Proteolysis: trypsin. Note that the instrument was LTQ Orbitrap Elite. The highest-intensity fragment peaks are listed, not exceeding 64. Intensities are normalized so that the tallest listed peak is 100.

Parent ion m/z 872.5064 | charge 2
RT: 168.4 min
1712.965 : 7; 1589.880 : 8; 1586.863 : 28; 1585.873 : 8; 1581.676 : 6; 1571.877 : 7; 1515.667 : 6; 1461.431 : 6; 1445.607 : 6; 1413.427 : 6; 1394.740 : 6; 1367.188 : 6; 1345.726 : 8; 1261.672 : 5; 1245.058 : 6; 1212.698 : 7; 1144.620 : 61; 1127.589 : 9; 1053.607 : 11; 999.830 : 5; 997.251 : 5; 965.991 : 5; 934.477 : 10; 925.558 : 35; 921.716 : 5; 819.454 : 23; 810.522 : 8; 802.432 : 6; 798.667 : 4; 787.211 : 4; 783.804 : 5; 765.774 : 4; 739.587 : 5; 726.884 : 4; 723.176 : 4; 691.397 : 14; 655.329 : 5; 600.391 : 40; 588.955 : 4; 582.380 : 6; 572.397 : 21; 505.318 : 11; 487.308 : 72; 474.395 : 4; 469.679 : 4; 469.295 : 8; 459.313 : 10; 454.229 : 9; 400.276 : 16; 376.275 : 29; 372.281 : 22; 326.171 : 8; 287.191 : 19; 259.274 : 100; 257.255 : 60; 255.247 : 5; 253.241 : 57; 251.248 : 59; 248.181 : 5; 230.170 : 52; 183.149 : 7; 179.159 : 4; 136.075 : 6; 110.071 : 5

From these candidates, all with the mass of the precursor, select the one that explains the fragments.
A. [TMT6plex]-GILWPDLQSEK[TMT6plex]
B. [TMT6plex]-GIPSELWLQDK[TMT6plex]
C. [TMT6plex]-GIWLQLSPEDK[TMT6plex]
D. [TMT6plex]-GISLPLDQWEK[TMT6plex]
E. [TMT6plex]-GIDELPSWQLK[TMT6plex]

Answer: D

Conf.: very high, 99%
Explained peaks: 487.308 b3; 1144.620 y7; 230.170 cleaved tag; 600.391 b4; 925.558 b7; 376.275 y1; 819.454 y4; 372.281 a2; 572.397 a4; 287.191 b1; 400.276 b2; 691.397 y3; 1053.607 b8; 505.318 y2; 459.313 a3; 934.477 y5; 454.229 internal PLDQ; 1127.589 y7-NH3; 810.522 b6; 326.171 internal PLD; 469.295 b3-H2O; 802.432 y4-NH3; 582.380 b4-H2O